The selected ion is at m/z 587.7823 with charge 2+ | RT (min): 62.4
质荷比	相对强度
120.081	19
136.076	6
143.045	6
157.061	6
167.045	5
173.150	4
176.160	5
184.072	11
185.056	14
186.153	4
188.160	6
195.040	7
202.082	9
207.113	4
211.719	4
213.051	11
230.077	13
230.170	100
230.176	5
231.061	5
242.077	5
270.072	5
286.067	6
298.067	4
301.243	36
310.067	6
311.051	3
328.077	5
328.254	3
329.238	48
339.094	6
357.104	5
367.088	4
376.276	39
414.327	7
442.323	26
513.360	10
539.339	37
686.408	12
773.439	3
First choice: NDDGSFYK[TMT6plex]
Match confidence: 99%
Runners-up: none in contention
PTMs: a TMT 6/10/11-plex tag on K8; Formula: C49[13C]4H76N11[15N]O18; Intensity explained: 50%; Bond coverage: 5 of 7; Protein match: Replication factor C subunit 1 (Gnf1, P35600); Observed mass: 1173.550 Da
Fragment matches:
mz,ion
376.276,y1
539.339,y2
686.408,y3
773.439,y4
230.077,b2
213.051,b2-NH3
328.077,b3-NH3
202.082,a2
120.081,Imm-F
136.076,Imm-Y
230.170,intact tag

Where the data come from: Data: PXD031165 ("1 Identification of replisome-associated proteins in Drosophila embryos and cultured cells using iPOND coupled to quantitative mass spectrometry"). The sample is from Drosophila melanogaster. Sample details: material: whole embryos; time: 3-5 h after egg laying (post-MZT); extract: iPOND streptavidin pull-down of EdU-labelled nascent chromatin; multiplexed conditions: EdU pulse and thymidine chase replicates. The peptides come from proteins digested with trypsin. Frag. method: HCD.